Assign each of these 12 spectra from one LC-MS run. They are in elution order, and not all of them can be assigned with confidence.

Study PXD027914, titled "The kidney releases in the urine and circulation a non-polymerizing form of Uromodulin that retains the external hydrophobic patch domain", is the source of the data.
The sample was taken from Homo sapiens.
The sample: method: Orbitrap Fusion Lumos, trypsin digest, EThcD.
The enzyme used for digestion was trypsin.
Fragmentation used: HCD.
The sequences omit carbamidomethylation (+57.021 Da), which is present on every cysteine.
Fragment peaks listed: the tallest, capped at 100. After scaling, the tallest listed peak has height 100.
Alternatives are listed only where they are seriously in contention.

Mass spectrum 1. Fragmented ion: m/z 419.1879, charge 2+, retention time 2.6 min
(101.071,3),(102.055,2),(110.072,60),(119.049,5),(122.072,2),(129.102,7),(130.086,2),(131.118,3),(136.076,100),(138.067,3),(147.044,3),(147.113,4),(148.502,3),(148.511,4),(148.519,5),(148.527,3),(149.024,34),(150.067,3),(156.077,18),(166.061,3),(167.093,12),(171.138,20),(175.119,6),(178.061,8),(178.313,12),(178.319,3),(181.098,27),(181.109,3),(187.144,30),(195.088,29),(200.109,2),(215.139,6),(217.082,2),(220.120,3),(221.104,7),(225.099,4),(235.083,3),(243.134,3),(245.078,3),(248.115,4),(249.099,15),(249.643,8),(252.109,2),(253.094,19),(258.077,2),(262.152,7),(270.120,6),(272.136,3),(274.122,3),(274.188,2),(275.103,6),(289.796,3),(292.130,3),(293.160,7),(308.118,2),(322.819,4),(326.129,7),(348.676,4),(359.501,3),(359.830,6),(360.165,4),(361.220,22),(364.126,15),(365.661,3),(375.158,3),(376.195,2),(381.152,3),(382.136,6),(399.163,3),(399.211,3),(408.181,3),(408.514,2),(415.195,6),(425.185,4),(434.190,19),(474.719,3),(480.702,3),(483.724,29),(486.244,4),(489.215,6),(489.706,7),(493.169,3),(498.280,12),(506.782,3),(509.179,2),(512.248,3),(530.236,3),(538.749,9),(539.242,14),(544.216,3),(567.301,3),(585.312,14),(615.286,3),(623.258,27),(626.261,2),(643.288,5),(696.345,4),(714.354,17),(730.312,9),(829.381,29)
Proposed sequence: GHMLENH
Reliability: almost certain
Other candidates: -
Error: +1.6 ppm; Bonds covered: 5 of 6; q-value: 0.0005
Ion assignments: 102.055 imm E, 110.072 imm H, 138.067 y1-H2O, 156.077 y1, 167.093 a2, 195.088 b2, 248.115 y4-NH3^2+, 252.109 y2-H2O, 253.094 y2-NH3, 270.120 y2, 308.118 b3-H2O, 326.129 b3, 381.152 y3-H2O, 382.136 y3-NH3, 399.163 y3, 512.248 y4, 626.261 y5-NH3, 643.288 y5

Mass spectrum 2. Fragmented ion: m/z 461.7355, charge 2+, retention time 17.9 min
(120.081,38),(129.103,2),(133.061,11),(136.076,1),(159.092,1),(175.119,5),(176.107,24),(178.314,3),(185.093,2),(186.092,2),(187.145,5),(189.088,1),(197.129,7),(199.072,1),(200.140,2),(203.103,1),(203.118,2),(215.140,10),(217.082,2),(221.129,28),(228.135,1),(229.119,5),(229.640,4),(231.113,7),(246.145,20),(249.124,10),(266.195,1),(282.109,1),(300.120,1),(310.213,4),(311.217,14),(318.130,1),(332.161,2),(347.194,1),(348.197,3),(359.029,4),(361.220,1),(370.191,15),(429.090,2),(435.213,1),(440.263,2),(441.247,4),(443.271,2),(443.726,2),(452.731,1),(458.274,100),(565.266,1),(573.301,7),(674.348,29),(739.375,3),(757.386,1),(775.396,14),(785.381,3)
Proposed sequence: FTTDPSVR
Reliability: almost certain
Other candidates: -
Error: +0.9 ppm; Bonds covered: 6 of 7; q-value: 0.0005
Ion assignments: 120.081 imm F, 175.119 y1, 185.093 int(PS), 189.088 int(TD-CO), 199.072 int(TD-H2O), 203.103 int(TT), 217.082 int(TD), 221.129 a2, 229.640 y4^2+, 231.113 b2-H2O, 249.124 b2, 282.109 int(DPS-H2O), 300.120 int(DPS), 318.130 int(TTD), 332.161 b3-H2O, 361.220 y3, 440.263 y4-H2O, 441.247 y4-NH3, 452.731 prec-H2O^2+, 458.274 y4, 573.301 y5, 674.348 y6, 757.386 y7-H2O, 775.396 y7

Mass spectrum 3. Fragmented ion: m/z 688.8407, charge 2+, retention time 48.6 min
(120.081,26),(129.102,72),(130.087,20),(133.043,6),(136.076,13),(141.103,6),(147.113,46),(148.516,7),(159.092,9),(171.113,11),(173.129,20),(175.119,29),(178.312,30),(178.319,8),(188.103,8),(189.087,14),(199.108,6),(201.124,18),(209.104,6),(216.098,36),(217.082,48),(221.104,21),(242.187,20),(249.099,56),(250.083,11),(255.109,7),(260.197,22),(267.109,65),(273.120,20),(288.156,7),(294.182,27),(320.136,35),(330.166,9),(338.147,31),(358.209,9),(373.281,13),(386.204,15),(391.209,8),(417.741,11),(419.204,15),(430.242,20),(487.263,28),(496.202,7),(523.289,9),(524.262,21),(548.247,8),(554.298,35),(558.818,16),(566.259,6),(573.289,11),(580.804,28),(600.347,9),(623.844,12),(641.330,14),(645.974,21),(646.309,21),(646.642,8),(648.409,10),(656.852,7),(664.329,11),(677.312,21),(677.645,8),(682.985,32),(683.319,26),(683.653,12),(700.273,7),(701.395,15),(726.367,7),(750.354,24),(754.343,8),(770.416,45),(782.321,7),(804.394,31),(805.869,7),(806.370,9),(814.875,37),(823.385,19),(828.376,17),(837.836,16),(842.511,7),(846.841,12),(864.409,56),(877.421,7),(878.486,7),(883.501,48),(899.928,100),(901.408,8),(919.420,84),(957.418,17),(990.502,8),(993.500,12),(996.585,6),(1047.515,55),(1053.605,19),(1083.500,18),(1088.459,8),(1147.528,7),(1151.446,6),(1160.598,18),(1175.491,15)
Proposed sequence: SEIKDYSPYFK
Reliability: almost certain
Other candidates: -
Error: +0.6 ppm; Bonds covered: 8 of 10; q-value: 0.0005
Ion assignments: 120.081 imm F, 129.102 y1-H2O, 130.087 y1-NH3, 136.076 imm Y, 147.113 y1, 189.087 a2, 217.082 b2, 294.182 y2, 330.166 b3, 524.262 y8^2+, 554.298 y4, 573.289 b5, 580.804 y9^2+, 641.330 y5, 804.394 y6, 823.385 b7, 901.408 y7-H2O, 919.420 y7, 1047.515 y8, 1083.500 b9, 1160.598 y9

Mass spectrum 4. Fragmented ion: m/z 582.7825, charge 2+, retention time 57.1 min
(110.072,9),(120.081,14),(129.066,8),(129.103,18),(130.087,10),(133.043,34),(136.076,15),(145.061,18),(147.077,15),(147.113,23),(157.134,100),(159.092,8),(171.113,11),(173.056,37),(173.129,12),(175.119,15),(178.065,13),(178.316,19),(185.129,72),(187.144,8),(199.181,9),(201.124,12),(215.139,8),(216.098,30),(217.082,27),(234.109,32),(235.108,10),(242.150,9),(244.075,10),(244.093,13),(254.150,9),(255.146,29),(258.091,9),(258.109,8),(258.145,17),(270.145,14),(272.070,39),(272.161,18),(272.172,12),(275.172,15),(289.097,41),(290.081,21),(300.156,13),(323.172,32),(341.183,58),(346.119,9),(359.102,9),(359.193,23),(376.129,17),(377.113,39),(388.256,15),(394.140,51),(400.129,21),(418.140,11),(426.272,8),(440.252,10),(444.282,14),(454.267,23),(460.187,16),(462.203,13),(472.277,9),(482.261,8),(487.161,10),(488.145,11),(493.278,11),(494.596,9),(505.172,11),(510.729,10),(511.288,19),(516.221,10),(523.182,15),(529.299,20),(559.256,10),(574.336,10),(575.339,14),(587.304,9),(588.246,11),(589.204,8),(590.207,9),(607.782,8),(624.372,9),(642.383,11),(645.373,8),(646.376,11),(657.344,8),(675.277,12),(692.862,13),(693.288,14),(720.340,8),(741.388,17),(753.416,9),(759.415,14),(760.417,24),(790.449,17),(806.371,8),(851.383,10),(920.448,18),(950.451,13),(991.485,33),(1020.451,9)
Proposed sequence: AISSIGLECQS
Reliability: almost certain
Other candidates: -
Error: +1.0 ppm; Bonds covered: 8 of 10; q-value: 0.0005
Ion assignments: 133.043 imm C(cam), 157.134 a2, 185.129 b2, 216.098 y2-H2O, 217.082 y2-NH3, 234.109 y2, 254.150 b3-H2O, 258.145 int(SIG), 272.161 b3, 300.156 int(GLE), 341.183 b4-H2O, 359.193 b4, 376.129 y3-H2O, 377.113 y3-NH3, 394.140 y3, 400.129 int(ECQ-H2O), 418.140 int(ECQ), 444.282 a5, 454.267 b5-H2O, 460.187 int(GLEC), 472.277 b5, 505.172 y4-H2O, 511.288 b6-H2O, 523.182 y4, 529.299 b6, 624.372 b7-H2O, 642.383 b7, 675.277 y6-H2O, 693.288 y6, 753.416 b8-H2O, 806.371 y7

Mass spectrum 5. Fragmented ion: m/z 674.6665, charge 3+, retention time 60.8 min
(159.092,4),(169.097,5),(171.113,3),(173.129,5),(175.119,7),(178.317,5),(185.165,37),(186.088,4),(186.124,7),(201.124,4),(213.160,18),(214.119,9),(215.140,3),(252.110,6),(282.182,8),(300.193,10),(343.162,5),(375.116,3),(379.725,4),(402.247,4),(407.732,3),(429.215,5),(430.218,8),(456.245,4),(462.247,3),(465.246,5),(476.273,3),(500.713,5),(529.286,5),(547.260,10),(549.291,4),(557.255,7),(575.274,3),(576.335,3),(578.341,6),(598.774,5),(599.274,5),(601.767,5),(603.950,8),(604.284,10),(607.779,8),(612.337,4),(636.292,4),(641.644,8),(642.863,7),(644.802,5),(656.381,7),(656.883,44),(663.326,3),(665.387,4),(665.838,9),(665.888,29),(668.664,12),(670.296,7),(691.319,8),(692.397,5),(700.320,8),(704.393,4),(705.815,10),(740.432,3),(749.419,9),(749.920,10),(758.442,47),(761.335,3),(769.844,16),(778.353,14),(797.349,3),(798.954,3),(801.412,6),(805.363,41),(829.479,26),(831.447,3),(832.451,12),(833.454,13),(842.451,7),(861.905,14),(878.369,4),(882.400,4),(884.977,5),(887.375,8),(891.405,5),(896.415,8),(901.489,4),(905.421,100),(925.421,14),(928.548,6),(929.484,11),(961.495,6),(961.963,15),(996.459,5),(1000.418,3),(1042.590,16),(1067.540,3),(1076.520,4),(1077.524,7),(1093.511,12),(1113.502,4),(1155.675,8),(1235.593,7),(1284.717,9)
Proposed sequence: unknown

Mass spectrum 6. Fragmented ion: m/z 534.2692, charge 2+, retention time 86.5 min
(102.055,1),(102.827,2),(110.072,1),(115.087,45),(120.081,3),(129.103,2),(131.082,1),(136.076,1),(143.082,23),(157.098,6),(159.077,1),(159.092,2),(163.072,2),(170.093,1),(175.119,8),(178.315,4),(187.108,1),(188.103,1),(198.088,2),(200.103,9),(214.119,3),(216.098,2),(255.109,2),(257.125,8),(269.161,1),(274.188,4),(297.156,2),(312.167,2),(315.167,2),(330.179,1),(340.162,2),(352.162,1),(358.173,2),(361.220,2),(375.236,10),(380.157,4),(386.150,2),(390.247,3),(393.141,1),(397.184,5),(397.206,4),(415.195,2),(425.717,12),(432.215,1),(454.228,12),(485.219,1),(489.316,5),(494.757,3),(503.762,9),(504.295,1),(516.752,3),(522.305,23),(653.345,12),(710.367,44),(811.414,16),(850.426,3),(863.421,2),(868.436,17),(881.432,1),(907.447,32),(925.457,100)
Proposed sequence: [+43.0058]-VGGTGMFTVR
Reliability: highly likely
Other candidates: -
Error: +0.8 ppm; Bonds covered: 9 of 9; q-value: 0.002
Ion assignments: 115.087 a1, 120.081 imm F, 131.082 int(GT-CO), 143.082 b1, 159.077 int(GT), 175.119 y1, 198.088 int(GGT-H2O), 200.103 b2, 216.098 int(GGT), 257.125 b3, 274.188 y2, 330.179 a4, 340.162 b4-H2O, 358.173 b4, 375.236 y3, 397.184 b5-H2O, 397.206 y7-H2O^2+, 415.195 b5, 425.717 y8-H2O^2+, 454.228 y9-H2O^2+, 504.295 y4-H2O, 522.305 y4, 653.345 y5, 710.367 y6, 811.414 y7, 850.426 y8-H2O, 868.436 y8, 907.447 y9-H2O, 925.457 y9

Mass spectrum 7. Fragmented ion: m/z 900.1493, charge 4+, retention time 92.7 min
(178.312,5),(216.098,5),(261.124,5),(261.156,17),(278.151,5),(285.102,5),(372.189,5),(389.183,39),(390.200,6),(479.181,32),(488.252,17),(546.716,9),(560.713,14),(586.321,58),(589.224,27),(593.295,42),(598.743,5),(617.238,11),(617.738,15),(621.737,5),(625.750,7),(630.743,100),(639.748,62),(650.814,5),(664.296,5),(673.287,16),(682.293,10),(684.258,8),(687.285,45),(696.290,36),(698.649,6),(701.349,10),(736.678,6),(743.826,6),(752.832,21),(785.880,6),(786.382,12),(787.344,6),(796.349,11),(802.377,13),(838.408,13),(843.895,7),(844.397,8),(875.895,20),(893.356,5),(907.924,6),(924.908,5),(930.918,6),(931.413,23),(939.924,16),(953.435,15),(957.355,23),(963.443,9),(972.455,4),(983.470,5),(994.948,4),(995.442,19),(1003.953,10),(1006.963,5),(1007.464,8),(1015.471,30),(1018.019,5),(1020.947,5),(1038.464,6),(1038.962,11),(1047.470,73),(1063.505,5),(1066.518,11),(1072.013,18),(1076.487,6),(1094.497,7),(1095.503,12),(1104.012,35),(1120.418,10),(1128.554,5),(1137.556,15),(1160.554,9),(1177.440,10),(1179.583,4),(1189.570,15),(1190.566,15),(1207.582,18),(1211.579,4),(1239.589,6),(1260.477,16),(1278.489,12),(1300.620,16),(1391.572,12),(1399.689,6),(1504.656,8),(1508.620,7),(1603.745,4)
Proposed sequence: HM[+15.9949]HFDGTDYGTLLSQQM[+31.9898]GMVYALDHDPVENK
Reliability: about even
Other candidates: HM[+15.9949]HFDGTDYGTLLSQQMGM[+31.9898]VYALDHDPVENK, about even
Same sequence; the site is what is uncertain.
Ion assignments, assuming the first: 216.098 int(SQ), 261.156 y2, 285.102 b2, 372.189 y3-H2O, 390.200 y3, 479.181 b8^2+, 560.713 b9^2+, 586.321 y5, 589.224 b10^2+, 630.743 b11-H2O^2+, 639.748 b11^2+, 650.814 y11^2+, 684.258 b5, 687.285 b12-H2O^2+, 696.290 b12^2+, 698.649 y18^3+, 701.349 y6, 743.826 b13-H2O^2+, 752.832 b13^2+, 787.344 b14-H2O^2+, 796.349 b14^2+, 838.408 y7, 875.895 y15^2+, 893.356 b8-CH4SO, 930.918 y16-H2O^2+, 931.413 y16-NH3^2+, 939.924 y16^2+, 953.435 y8, 957.355 b8, 994.948 y17-H2O^2+, 995.442 y17-NH3^2+, 1003.953 y17^2+, 1038.464 y18-H2O^2+, 1038.962 y18-NH3^2+, 1047.470 y18^2+, 1066.518 y9, 1095.503 y19-NH3^2+, 1104.012 y19^2+, 1120.418 b9, 1137.556 y10, 1160.554 y20^2+, 1177.440 b10, 1239.589 y22^2+, 1260.477 b11-H2O, 1278.489 b11, 1300.620 y11, 1391.572 b12, 1399.689 y12, 1504.656 b13

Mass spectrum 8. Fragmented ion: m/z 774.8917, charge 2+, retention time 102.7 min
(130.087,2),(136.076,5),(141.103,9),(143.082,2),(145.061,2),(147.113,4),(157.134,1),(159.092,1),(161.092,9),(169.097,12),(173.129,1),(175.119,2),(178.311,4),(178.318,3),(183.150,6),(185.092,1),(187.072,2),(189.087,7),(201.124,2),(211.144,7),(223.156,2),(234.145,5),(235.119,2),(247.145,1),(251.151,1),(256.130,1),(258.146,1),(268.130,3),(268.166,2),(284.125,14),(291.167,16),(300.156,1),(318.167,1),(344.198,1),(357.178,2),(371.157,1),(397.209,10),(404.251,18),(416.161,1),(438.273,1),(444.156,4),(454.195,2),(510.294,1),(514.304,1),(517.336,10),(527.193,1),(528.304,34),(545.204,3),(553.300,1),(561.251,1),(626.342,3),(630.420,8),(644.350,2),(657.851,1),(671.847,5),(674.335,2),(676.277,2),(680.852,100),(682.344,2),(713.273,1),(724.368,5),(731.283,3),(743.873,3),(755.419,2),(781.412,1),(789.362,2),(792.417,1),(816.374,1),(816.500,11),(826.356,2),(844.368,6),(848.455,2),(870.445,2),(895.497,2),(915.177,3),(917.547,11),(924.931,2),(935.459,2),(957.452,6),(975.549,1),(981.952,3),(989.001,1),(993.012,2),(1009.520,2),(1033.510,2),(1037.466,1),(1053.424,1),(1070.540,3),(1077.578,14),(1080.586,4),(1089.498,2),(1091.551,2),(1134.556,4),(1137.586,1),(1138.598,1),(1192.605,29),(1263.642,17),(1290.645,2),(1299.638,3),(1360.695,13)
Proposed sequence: TSPAN[+0.9840]CTWLILGSK
Reliability: almost certain
Other candidates: -
Error: +2.2 ppm; Bonds covered: 13 of 13; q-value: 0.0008
Ion assignments: 130.087 y1-NH3, 141.103 int(PA-CO), 145.061 int(GS), 147.113 y1, 159.092 imm W, 161.092 a2, 169.097 int(PA), 185.092 int(SP), 187.072 int(AN[+0.9840]), 189.087 b2, 234.145 y2, 256.130 int(SPA), 258.146 a3, 268.130 b3-H2O, 284.125 int(PAN[+0.9840]), 291.167 y3, 357.178 b4, 371.157 int(SPAN[+0.9840]), 404.251 y4, 444.156 int(PAN[+0.9840]C), 454.195 b5-H2O, 514.304 int(TWLI), 517.336 y5, 545.204 int(PAN[+0.9840]CT), 561.251 int(CTWL), 630.420 y6, 671.847 y12-H2O^2+, 680.852 y12^2+, 724.368 y13^2+, 731.283 int(PAN[+0.9840]CTW), 816.500 y7, 917.547 y8, 1077.578 y9, 1192.605 y10, 1263.642 y11, 1360.695 y12

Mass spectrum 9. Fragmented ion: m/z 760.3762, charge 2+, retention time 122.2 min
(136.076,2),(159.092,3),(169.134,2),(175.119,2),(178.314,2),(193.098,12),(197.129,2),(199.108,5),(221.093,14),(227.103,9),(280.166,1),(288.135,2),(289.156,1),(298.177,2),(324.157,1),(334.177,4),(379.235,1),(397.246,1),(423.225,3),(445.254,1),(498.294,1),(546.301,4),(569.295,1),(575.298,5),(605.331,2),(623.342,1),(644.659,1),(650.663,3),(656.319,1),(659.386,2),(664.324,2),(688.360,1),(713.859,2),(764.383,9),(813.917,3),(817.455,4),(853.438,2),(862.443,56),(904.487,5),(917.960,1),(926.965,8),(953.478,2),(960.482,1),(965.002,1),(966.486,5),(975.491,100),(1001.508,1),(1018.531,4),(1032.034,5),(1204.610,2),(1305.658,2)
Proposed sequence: GYLPEPVTVTWNSG
Reliability: about even
Other candidates: -
Ion assignments: 136.076 imm Y, 159.092 imm W, 193.098 a2, 221.093 b2, 334.177 b3, 960.482 y9

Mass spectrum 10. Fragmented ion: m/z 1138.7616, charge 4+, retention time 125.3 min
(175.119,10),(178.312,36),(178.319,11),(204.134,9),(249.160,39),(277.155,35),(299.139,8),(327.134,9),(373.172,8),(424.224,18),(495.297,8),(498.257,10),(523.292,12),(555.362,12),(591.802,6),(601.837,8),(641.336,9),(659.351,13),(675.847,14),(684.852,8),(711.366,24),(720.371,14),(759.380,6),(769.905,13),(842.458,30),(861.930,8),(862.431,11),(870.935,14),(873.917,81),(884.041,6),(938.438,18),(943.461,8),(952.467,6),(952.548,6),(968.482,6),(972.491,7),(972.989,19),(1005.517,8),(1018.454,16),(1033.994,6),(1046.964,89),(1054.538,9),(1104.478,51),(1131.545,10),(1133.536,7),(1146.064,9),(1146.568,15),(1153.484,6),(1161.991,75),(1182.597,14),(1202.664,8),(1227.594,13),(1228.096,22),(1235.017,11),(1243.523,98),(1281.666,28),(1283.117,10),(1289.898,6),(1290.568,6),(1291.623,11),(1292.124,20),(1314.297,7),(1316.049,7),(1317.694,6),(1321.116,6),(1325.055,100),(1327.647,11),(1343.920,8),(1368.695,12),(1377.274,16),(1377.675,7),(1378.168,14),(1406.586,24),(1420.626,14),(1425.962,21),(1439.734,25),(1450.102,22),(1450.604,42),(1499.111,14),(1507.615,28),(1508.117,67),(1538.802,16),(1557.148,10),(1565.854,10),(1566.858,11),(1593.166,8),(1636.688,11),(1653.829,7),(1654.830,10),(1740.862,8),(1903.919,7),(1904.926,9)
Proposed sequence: YLFVYRPDQVSAVDSYYYDDGCEPCGN[+0.9840]DTFNREPAIVR
Reliability: highly likely
Other candidates: -
Error: +2.5 ppm; Bonds covered: 24 of 37; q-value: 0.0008
Ion assignments: 175.119 y1, 249.160 a2, 277.155 b2, 299.139 int(YY-CO), 327.134 int(YY), 373.172 int(SAVD), 424.224 b3, 495.297 a4, 523.292 b4, 555.362 y5, 591.802 b9^2+, 601.837 y10^2+, 641.336 b10^2+, 659.351 y11^2+, 675.847 b11-H2O^2+, 684.852 b11^2+, 711.366 b12-H2O^2+, 720.371 b12^2+, 769.905 b13^2+, 842.458 b6, 861.930 b15-H2O^2+, 862.431 b15-H2O^2+ M+1, 870.935 b15^2+, 873.917 y15^2+, 938.438 y16^2+, 943.461 b16-H2O^2+, 952.467 b16^2+, 1018.454 y17^2+, 1033.994 b17^2+, 1046.964 y18^2+, 1054.538 b8, 1104.478 y19^2+, 1153.484 y20-NH3^2+, 1161.991 y20^2+, 1182.597 b9, 1202.664 y10, 1235.017 y21-NH3^2+, 1243.523 y21^2+, 1281.666 b10, 1316.049 y22-H2O^2+, 1317.694 y11, 1325.055 y22^2+, 1343.920 y34^3+, 1368.695 b11, 1406.586 y23^2+, 1425.962 y36^3+, 1439.734 b12, 1450.102 y24^2+, 1450.604 y24^2+ M+1, 1499.111 y25-NH3^2+, 1507.615 y25^2+, 1508.117 y25^2+ M+1, 1538.802 b13, 1557.148 y26^2+, 1653.829 b14, 1654.830 b14 M+1, 1740.862 b15, 1903.919 b16, 1904.926 b16 M+1

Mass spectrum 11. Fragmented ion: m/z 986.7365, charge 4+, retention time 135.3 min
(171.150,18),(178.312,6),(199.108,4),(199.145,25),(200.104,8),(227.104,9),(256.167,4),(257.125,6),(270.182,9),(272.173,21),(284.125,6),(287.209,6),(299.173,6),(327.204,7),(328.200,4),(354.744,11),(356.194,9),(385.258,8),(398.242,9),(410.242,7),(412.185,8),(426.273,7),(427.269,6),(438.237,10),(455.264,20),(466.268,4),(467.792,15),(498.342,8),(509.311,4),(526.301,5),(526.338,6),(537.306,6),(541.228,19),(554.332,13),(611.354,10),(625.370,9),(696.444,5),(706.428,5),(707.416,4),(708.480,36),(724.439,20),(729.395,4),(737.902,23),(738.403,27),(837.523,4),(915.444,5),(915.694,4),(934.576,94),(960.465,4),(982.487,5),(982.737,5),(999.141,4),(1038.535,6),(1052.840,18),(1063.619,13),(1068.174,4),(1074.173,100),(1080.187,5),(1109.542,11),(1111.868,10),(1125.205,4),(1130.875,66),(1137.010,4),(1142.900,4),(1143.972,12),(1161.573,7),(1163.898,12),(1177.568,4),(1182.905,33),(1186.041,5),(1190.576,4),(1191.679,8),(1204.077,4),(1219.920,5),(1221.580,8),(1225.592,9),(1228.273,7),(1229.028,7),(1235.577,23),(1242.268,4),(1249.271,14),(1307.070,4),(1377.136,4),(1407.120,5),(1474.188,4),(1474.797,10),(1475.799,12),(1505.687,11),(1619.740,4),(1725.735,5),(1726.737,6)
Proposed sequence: VVAQGVGIPEDSIFTM[+15.9949]ADRGECVPGEQEPEPILIPR and a sodium ion in place of a proton (+21.982 Da), position not fixed by the fragments
Reliability: highly likely
Other candidates: VVAQGVGIP[+15.9949]EDSIFTMADRGECVPGEQEPEPILIPR and a sodium ion in place of a proton (+21.982 Da), position not fixed by the fragments, less likely
Same sequence; the site is what is uncertain.
Ion assignments, assuming the first: 171.150 a2, 199.108 int(PE-CO), 199.145 b2, 200.104 int(AQ), 227.104 int(PE), 257.125 int(AQG), 270.182 b3, 272.173 y2, 284.125 int(PGE), 299.173 int(VAQ), 327.204 int(GVGI), 354.744 y6^2+, 356.194 int(VAQG), 385.258 y3, 398.242 b4, 412.185 int(PGEQ), 427.269 a5, 438.237 b5-NH3, 455.264 b5, 467.792 y8^2+, 498.342 y4, 526.338 a6, 537.306 b6-NH3, 541.228 int(PGEQE), 554.332 b6, 611.354 b7, 696.444 a8, 706.428 b8-H2O, 707.416 b8-NH3, 708.480 y6, 724.439 b8, 729.395 y13-NH3^2+, 737.902 y13^2+, 738.403 y13^2+ M+1, 837.523 y7, 934.576 y8, 982.487 prec-NH3^4+, 982.737 prec-NH3^4+ M+1, 1038.535 y18^2+, 1063.619 y9, 1074.173 y28^3+, 1111.868 y29^3+, 1130.875 y30^3+, 1163.898 y31^3+, 1182.905 y32^3+, 1186.041 b22^2+, 1191.679 y10, 1225.592 y33^3+, 1235.577 b23^2+, 1249.271 y34^3+, 1377.136 b26^2+, 1474.797 y13, 1475.799 y13 M+1, 1505.687 b28^2+

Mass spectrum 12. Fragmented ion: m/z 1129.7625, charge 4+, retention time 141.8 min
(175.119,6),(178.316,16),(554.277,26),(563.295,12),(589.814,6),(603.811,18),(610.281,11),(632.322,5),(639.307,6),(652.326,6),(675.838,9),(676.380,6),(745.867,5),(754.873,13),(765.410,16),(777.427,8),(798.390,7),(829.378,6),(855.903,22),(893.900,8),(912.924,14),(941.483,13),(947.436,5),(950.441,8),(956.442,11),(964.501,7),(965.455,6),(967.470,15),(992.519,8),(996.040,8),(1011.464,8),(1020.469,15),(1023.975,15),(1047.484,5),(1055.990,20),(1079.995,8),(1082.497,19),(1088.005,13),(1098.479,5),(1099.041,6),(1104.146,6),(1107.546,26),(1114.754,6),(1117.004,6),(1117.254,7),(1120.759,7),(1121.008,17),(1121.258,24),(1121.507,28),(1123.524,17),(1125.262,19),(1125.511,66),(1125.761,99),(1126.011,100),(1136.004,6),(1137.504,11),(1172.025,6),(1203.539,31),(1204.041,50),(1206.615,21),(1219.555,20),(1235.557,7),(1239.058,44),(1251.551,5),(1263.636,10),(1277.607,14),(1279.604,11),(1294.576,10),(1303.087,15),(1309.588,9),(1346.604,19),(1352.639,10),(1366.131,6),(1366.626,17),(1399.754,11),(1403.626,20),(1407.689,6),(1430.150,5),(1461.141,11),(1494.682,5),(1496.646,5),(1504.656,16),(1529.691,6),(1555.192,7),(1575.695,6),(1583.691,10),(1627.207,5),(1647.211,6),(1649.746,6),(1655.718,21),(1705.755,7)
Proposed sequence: KRYN[+0.9840]LTSQDVGSGTSNNSQACAQFLEQYFHDSDLAQFMR via the M+1 peak
Reliability: highly likely
Other candidates: -
Bonds covered: 30 of 38
Ion assignments: 175.119 y1, 554.277 b9^2+, 563.295 b4, 603.811 b10^2+, 610.281 y10^2+, 632.322 b11^2+, 652.326 y5, 675.838 b12^2+, 676.380 b5, 745.867 b14-H2O^2+, 754.873 b14^2+, 765.410 y6, 777.427 b6, 798.390 b15^2+, 829.378 y13^2+, 893.900 y14^2+, 947.436 b18-NH3^2+, 950.441 y15^2+, 967.470 y8, 992.519 b8, 1011.464 b19-NH3^2+, 1023.975 y16^2+, 1082.497 y9, 1088.005 y17^2+, 1107.546 b9, 1123.524 y18^2+, 1125.262 prec-NH3^4+, 1125.511 prec-NH3^4+ M+1, 1125.761 prec-NH3^4+ M+2, 1126.011 prec-NH3^4+ M+3, 1203.539 y19^2+, 1204.041 y19^2+ M+1, 1206.615 b10, 1219.555 y10, 1239.058 y20^2+, 1263.636 b11, 1294.576 y21-NH3^2+, 1303.087 y21^2+, 1346.604 y22^2+, 1366.626 y11, 1403.626 y23^2+, 1407.689 b13, 1529.691 y12